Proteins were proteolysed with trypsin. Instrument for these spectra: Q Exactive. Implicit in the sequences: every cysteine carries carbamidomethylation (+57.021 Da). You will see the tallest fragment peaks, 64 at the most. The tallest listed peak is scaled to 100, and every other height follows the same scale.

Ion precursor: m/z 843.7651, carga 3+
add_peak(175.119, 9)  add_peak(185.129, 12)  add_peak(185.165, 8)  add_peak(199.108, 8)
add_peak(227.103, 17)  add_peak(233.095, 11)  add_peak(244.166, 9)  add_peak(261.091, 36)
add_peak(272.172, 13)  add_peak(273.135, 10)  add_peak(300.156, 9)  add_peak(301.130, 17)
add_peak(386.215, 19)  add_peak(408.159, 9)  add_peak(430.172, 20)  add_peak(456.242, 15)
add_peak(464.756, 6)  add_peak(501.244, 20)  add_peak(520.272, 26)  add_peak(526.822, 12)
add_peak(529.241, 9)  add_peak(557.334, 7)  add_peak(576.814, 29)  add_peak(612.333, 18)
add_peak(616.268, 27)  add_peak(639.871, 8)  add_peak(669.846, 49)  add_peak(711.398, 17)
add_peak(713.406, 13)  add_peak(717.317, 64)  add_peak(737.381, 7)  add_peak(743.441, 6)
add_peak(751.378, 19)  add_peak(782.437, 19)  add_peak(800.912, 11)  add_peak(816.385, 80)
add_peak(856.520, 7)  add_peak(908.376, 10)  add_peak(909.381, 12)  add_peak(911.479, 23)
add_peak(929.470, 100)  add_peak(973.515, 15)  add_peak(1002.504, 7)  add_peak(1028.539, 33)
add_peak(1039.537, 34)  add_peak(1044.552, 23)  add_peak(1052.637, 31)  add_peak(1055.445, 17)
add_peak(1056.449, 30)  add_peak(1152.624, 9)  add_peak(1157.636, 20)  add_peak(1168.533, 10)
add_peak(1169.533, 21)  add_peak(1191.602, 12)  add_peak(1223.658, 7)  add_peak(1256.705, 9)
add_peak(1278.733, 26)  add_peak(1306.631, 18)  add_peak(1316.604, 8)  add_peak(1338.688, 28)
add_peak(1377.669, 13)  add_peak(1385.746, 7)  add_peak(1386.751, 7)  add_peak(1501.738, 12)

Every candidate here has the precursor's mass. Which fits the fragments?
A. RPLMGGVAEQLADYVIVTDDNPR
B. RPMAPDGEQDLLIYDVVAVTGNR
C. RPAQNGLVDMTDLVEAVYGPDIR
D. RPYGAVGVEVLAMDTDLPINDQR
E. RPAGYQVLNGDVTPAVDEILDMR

The answer is A, RPLMGGVAEQLADYVIVTDDNPR. Matched b and y ion counts: 27 for A, 2 for B, 2 for C, 7 for D and 3 for E.

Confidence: very strong
Peak annotations: 175.119 = y1 | 185.129 = LA internal | 272.172 = y2 | 300.156 = VAE internal | 386.215 = y3 | 456.242 = b9^2 | 501.244 = y4 | 520.272 = b10^2 | 576.814 = b11^2 | 612.333 = b6 | 616.268 = y5 | 669.846 = b13^2 | 711.398 = b7 | 717.317 = y6 | 751.378 = b14^2 | 782.437 = b8 | 800.912 = b15^2 | 816.385 = y7 | 911.479 = b9 | 929.470 = y8 | 1028.539 = y9 | 1039.537 = b10 | 1152.624 = b11 | 1191.602 = y10 | 1223.658 = b12 | 1306.631 = y11 | 1338.688 = b13 | 1377.669 = y12 | 1501.738 = b14
Looks chimeric with: MEFPEPVISVAIEPK/2 at m/z 843.45, with 244.166 = y2 | 261.091 = b2 | 408.159 = b3 | 557.334 = y5 | 743.441 = y7 | 856.520 = y8 | 1052.637 = y10 | 1278.733 = y12